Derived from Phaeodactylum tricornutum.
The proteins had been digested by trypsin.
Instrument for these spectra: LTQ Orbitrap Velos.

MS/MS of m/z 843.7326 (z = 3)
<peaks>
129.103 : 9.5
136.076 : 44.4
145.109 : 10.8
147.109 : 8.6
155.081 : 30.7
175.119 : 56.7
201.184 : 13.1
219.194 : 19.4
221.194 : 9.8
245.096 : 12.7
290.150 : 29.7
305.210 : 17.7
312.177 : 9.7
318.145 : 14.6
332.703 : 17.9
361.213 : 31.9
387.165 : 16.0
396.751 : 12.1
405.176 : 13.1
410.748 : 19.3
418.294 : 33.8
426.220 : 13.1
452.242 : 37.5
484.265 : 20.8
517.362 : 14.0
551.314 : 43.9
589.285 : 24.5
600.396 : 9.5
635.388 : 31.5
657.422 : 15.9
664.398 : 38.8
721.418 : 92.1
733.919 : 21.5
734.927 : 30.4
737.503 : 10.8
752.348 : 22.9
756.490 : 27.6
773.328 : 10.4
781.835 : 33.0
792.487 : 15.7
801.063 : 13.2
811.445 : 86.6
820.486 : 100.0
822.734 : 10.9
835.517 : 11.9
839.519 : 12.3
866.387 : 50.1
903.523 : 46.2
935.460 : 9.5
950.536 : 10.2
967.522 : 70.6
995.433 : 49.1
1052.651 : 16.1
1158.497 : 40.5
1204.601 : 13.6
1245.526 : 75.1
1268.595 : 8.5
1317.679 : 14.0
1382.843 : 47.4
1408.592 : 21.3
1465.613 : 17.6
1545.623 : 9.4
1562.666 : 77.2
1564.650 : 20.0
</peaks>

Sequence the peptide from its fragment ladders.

The precursor ion at m/z 843.7326 carries charge 3+, so its neutral mass is 2528.176 Da.

y series, read from the C-terminus, starting from water plus a proton (19.018):
y1 175.119: +156.101 = R
y2 312.177: +137.058 = H
y3 426.220: +114.043 = N
y4 589.285: +163.065 = Y
y5 752.348: +163.063 = Y
y6 866.387: +114.039 = N
y7 995.433: +129.046 = E
y8 1158.497: +163.064 = Y
y9 1245.526: +87.029 = S
y10 1408.592: +163.066 = Y
y11 1465.613: +57.021 = G
y12 1562.666: +97.053 = P
MH+ - last y ion: 966.52 = a stretch of undetermined residues

b series (read from the N-terminus; start 1.007, a proton):
b1 452.242: +451.235 = M(+15.99) with the terminal +304.21
b2 551.314: +99.072 = V
b3 664.398: +113.084 = L/I
b4 721.418: +57.020 = G
b5 820.486: +99.068 = V
b6 967.522: +147.036 = M(+15.99)

The match is the peptide (itraq8)-M(ox)VLGVM(ox)PGYSYENYYNHR. Its calculated mass is 2528.177 Da. The masses do not tell L from I, so that choice is not read from the ladders.

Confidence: 99%
Ions assigned:
136.076	imm(Y)
155.081	PG internal
175.119	y1
245.096	M(ox)P internal
305.210	whole tag
312.177	y2
318.145	PGY internal
405.176	PGYS internal
426.220	y3
452.242	b1
551.314	b2
589.285	y4
657.422	b4-CH4SO
664.398	b3
721.418	b4
752.348	y5
756.490	b5-CH4SO
773.328	y12-NH3 2+
781.835	y12 2+
820.486	b5
866.387	y6
903.523	b6-CH4SO
967.522	b6
995.433	y7
1158.497	y8
1245.526	y9
1408.592	y10
1465.613	y11
1545.623	y12-NH3
1562.666	y12